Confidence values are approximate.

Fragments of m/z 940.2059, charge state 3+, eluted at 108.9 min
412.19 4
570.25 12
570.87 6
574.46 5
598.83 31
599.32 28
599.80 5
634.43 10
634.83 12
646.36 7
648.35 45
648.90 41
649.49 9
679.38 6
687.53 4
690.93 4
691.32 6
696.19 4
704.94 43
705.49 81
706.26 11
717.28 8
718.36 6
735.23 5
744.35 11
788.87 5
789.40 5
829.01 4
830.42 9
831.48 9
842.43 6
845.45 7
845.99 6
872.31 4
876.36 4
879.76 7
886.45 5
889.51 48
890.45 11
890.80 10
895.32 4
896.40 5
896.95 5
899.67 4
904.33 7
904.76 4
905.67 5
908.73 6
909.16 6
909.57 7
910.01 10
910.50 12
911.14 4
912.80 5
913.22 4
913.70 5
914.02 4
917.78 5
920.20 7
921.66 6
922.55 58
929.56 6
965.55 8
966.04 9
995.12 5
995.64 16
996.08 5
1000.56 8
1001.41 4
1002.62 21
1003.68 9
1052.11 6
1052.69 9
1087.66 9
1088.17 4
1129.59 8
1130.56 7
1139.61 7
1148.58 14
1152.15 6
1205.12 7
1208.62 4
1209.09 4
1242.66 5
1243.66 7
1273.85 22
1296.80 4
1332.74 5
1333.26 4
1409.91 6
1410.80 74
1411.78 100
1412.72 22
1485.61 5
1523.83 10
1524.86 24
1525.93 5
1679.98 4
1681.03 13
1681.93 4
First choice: [TMTpro]-VAVLSDIHGVLPALEAVLAEQDVR
Certainty: firm
Next best: none close
Modifications: a TMTpro tag on the N-terminus | Molecular formula: C120[13C]7H213N31[15N]2O38 | Theoretical neutral mass: 2817.5925 Da | Error: +1.2 ppm | Backbone bonds with an ion: 15 of 23 | Taxon: Streptomyces formicae | Observed mass: 2817.596 Da | Order not shown by the fragments: V1-V3, S5-D6, P12-A13, E20-R24
Ion assignments:
b8 2+	570.25
b3	574.46
b9 2+	598.83
y5	646.36
b10 2+	648.35
b4	687.53
b11 2+	704.94
y6	717.28
y7	830.42
b6	889.51
b6 isotope	890.45
y17 2+	909.16
b15 2+	910.50
y8	929.56
y18 2+	966.04
b17 2+	995.12
y9	1000.56
y9 isotope	1001.41
b7	1002.62
b7 isotope	1003.68
y10	1129.59
y10 isotope	1130.56
b8	1139.61
y11	1242.66
y13	1410.80
y14	1523.83
y16	1679.98

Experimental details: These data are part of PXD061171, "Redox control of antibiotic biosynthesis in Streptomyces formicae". The sample is from Streptomyces formicae. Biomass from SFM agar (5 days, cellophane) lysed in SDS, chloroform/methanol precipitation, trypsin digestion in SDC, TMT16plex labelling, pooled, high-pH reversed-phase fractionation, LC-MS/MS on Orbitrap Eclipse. Recorded for this sample: material: whole-cell biomass; medium: SFM agar; time: 5 days growth. Digest: trypsin. Instrument: Orbitrap Eclipse, CID. Expect fragment mass errors of up to 0.5 m/z.